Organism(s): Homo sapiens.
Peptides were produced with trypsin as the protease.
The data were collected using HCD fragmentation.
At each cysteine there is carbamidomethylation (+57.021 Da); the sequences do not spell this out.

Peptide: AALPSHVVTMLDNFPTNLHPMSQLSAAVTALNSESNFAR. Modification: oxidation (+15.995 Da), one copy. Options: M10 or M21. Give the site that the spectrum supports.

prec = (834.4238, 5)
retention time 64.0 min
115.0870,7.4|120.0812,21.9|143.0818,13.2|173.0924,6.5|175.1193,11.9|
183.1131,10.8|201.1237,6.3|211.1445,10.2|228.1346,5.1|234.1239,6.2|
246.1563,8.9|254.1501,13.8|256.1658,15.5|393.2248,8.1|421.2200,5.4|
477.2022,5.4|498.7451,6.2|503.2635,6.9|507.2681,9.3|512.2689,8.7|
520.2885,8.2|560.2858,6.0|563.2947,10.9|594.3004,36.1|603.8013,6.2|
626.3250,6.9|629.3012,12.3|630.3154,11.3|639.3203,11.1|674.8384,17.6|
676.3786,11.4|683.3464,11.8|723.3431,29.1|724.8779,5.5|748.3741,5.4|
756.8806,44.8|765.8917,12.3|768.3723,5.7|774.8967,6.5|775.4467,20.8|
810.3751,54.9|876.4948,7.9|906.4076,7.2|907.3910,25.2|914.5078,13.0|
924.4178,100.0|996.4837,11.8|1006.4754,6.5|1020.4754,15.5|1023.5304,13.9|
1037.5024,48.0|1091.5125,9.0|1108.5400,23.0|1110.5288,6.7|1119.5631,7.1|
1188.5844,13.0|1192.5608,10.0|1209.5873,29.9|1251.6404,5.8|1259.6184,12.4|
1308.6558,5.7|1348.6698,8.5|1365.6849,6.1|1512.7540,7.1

M10 fits b13^2 at 683.3464, b14^2 at 756.8806 and b10 at 1023.5304; the alternative, M21, fails to. The modification is on M10: AALPSHVVTM[Oxidation]LDNFPTNLHPMSQLSAAVTALNSESNFAR.

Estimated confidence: 99%
Fragment assignments:
a2 115.09
imm. F 120.08
b2 143.08
internal-TA 173.09
y1 175.12
internal-VT-H2O 183.11
internal-VT 201.12
internal-LP 211.14
internal-NL 228.13
y2 246.16
b3 256.17
y3 393.22
internal-PSHV 421.22
internal-TM[Oxidation]LD 477.20
b10-H2O^2 503.26
y4 507.27
b10^2 512.27
internal-PSHVV 520.29
internal-PTNLH 563.29
y5 594.30
b12^2 626.33
b13-NH3^2 674.84
b7 676.38
b13^2 683.35
y6 723.34
b14-NH3^2 748.37
b14^2 756.88
b8 775.45
y7 810.38
b9 876.49
y8-H2O 906.41
y8-NH3 907.39
y8 924.42
y9-NH3 1020.48
b10 1023.53
y9 1037.50
y10-NH3 1091.51
y10 1108.54
y11-NH3 1192.56
y11 1209.59
b12 1251.64
b23^2 1259.62
y12 1308.66
b13-NH3 1348.67
b13 1365.68
b14 1512.75